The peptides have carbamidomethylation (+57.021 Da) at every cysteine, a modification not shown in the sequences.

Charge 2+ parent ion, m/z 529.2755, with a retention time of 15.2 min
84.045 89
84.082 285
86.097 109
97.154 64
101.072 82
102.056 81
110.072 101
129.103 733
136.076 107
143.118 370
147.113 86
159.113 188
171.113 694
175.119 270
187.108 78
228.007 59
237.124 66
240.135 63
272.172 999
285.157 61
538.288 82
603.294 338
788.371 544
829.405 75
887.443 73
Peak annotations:
y1 +K: 147.113
y6: 603.294
y8 +GQ: 788.371
y9 +V: 887.443
b2 +VA: 171.113
y1-H2O: 129.103
a2: 143.118
int(VGQ): 285.157
imm Q-NH3: 84.045
imm K-NH3: 84.082
imm Q: 101.072
Proposed sequence: VAVGQGPACAK - strong, 90%
Modifications: only the fixed ones
Calculated mass: 1056.5386 Da
Matched intensity: 59%
Source protein: Formate dehydrogenase (Quinone-dependent) iron-sulfur subunit (Pden_2828, A1B5W8)
Species: Paracoccus denitrificans
Observed mass: 1056.536 Da
Order not shown by the fragments: V1-A2, G4-Q5, G6-A10

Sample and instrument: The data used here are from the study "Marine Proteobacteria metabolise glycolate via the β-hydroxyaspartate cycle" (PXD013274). The sample originates from Paracoccus denitrificans PD1222. Recorded for this sample: strain: PD1222; material: cells; time: mid-exponential phase; extract: SDS lysate, tryptic peptides (SP3). Proteolysis was carried out with trypsin. Note that the instrument was Q Exactive.